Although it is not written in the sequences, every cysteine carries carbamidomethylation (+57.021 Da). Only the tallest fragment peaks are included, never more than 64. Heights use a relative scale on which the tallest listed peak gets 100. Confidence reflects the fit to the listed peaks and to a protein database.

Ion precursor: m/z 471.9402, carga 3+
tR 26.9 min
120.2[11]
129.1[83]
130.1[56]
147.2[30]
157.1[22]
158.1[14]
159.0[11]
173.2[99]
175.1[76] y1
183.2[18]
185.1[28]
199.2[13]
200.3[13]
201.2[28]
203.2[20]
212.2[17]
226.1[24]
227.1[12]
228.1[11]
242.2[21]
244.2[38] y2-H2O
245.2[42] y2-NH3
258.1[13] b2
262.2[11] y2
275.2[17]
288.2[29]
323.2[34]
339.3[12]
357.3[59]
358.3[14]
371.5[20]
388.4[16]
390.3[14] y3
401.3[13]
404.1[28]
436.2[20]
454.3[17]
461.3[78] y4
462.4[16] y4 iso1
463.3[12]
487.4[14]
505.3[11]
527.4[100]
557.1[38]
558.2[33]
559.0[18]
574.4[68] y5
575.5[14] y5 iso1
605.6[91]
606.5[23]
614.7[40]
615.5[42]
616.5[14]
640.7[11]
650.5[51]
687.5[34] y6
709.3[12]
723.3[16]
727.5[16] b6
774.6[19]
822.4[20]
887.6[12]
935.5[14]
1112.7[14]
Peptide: EKINELLIAQSR [99%]
Bond coverage: 7 of 11
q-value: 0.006
Source protein: Large ribosomal subunit protein bL9 (rplI, P57625)
Measured neutral mass: 1412.799 Da

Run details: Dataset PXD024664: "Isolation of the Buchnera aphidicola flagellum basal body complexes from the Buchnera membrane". The sample derives from Buchnera aphidicola str. APS (Acyrthosiphon pisum). Sample details: strain: APS (symbiont of Acyrthosiphon pisum); material: Buchnera cells isolated from pea aphids; host: Acyrthosiphon pisum line LSR1, 4th instar. Cleavage enzyme: trypsin. Acquisition instrument: Orbitrap Fusion. Low-resolution MS/MS; allow 0.5 m/z on fragment masses.